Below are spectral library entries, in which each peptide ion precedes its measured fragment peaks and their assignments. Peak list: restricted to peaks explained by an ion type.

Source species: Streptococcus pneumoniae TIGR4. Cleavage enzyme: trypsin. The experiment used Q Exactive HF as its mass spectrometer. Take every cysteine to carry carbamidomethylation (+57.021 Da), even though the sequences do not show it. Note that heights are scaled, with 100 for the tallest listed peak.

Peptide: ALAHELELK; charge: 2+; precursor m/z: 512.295
(86.097 100) immonium L/I
(102.055 29) immonium E
(110.072 34) immonium H
(129.102 94) y1-18
(130.085 54) y1-17
(147.112 74) y1
(242.188 6) y2-18
(260.197 46) y2
(338.144 21) int AHE
(365.231 8) a4
(371.233 6) y3-18
(372.177 5) int ELE
(384.716 36) y6(2+)
(389.241 5) y3
(393.223 8) b4
(420.232 24) y7(2+)
(451.232 10) int LAHE
(502.327 15) y4
(522.265 14) b5
(614.346 5) y5-17
(631.368 20) y5
(635.342 13) b6
(764.396 10) b7
(768.433 8) y6
(839.457 11) y7
Confidence: very high, 99%

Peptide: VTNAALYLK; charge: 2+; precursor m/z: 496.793
(72.081 68) immonium V
(74.061 26) immonium T
(84.081 14) immonium K-17
(86.097 100) immonium L/I
(87.056 8) immonium N
(129.103 19) y1-18
(136.076 10) immonium Y
(147.112 13) y1
(173.128 29) a2
(183.112 8) b2-18
(201.122 15) b2
(257.126 14) int NAA
(260.200 16) y2
(348.192 8) int ALY
(423.266 14) y3
(536.344 9) y4
(678.409 7) y6
Confidence: very high, 99%

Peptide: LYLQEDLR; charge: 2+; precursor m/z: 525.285
(86.097 78) immonium L/I
(101.071 3) immonium Q
(112.088 3) immonium R-17
(136.076 100) immonium Y
(158.093 4) y1-17
(175.119 19) y1
(242.150 8) int LQ
(249.160 92) a2
(271.178 4) y2-17
(277.154 28) b2
(288.203 82) y2
(321.668 2) y5-18(2+)
(322.159 1) y5-17(2+)
(355.123 2) int QED-18
(373.134 2) int QED
(403.230 8) y3
(514.262 2) y4-18
(515.250 2) y4-17
(532.271 12) y4
(642.318 4) y5-18
(643.308 8) y5-17
(660.328 28) y5
(773.416 38) y6
(936.470 7) y7
Confidence: very high, 99%

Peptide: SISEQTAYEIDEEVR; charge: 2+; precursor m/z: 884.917
(136.076 20) immonium Y
(173.129 100) a2
(175.120 26) y1
(189.086 19) int SE-28
(201.124 44) b2
(217.083 43) int SE
(270.143 24) b3-18
(274.187 46) y2
(288.152 11) b3
(399.190 12) b4-18
(403.229 15) y3
(532.270 53) y4
(647.298 32) y5
(760.378 40) y6
(871.411 13) y7-18
(889.424 57) y7
(1052.497 93) y8
(1123.526 74) y9
(1224.577 69) y10
(1334.646 11) y11-18
(1335.600 14) y11-17
(1352.639 26) y11
Confidence: very high, 99%

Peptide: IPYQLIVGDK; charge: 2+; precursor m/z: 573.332
(84.081 17) immonium K-17
(86.097 100) immonium L/I
(129.103 30) y1-18
(130.086 26) y1-17
(136.075 30) immonium Y
(147.112 28) y1
(183.150 27) a2
(211.144 21) b2
(233.128 51) int PY-28
(261.123 33) int PY
(319.156 26) y3
(418.231 41) y4
(502.267 26) b4
(516.784 21) y9(2+)
(531.311 25) y5
(615.339 16) b5
(644.396 30) y6
(772.450 20) y7
Confidence: very high, 99%

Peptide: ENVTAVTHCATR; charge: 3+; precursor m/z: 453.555
(102.055 21) a1
(110.071 33) immonium H
(175.119 20) y1
(244.092 19) b2
(254.148 15) int VTA-18
(272.158 10) int VTA
(347.203 27) y3
(364.169 8) y6-18(2+)
(373.174 44) y6(2+)
(422.706 27) y7(2+)
(449.220 10) y8-18(2+)
(458.227 25) y8(2+)
(507.235 100) y4
(644.293 76) y5
(728.304 11) y6-17
(745.340 96) y6
(844.405 31) y7
Confidence: very high, 99%